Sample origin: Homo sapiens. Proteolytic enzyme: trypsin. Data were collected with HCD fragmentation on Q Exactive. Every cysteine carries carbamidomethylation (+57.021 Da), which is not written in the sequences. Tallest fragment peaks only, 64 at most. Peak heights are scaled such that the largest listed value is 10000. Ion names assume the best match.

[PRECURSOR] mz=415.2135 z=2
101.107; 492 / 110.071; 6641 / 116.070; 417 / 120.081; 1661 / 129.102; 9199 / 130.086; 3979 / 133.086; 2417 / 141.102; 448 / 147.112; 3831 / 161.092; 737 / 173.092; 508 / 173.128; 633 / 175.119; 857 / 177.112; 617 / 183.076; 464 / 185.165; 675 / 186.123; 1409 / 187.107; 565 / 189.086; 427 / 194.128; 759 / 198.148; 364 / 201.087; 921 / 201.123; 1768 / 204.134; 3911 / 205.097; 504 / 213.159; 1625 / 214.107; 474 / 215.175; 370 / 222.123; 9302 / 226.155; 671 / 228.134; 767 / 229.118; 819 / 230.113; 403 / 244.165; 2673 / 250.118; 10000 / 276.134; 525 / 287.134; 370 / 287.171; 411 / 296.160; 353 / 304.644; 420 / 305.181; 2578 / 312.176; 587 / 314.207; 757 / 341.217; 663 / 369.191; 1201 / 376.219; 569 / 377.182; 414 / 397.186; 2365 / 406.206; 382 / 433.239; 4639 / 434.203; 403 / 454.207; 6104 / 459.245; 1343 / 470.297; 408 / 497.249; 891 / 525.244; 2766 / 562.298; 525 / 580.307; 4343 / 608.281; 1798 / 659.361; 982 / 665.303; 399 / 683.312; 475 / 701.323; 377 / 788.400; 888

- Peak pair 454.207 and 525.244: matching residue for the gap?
  The match is alanine (A): gap 71.037, residue mass 71.037.

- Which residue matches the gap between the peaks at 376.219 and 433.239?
  The spacing of 57.020 matches glycine (G), whose residue mass is 57.021.

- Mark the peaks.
  147.112 is y1 +K | 305.181 is y3 +GT | 376.219 is y4 +A | 433.239 is y5 +G | 397.186 is b3 +[Acetyl]-WPA | 454.207 is b4 +G | 525.244 is b5 +A | 683.312 is b7 +GT | 129.102 is y1-18 | 130.086 is y1-17 | 287.171 is y3-18 | 665.303 is b7-18 | 369.191 is a3 | 497.249 is a5 | 406.206 is parent-18^2 | 230.113 is int. AGT | 287.134 is int. GAGT | 101.107 is imm(K)

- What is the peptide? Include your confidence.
  [Acetyl]-WPAGAGTK
Confidence in the match: good
Next best: [Acetyl]-WPAGATGK [speculative]
The peaks leave doubt about the order of one residue pair.

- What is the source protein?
  NACHT and WD repeat domain-containing protein 2 (NWD2, Q9ULI1), residues 2 to 9.

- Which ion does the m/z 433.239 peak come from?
  The ion at m/z 433.239 is y5, corresponding to the last 5 residues (GAGTK), charge 1+.

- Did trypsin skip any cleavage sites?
  There are none.

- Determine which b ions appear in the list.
  b3, b4, b5 and b7.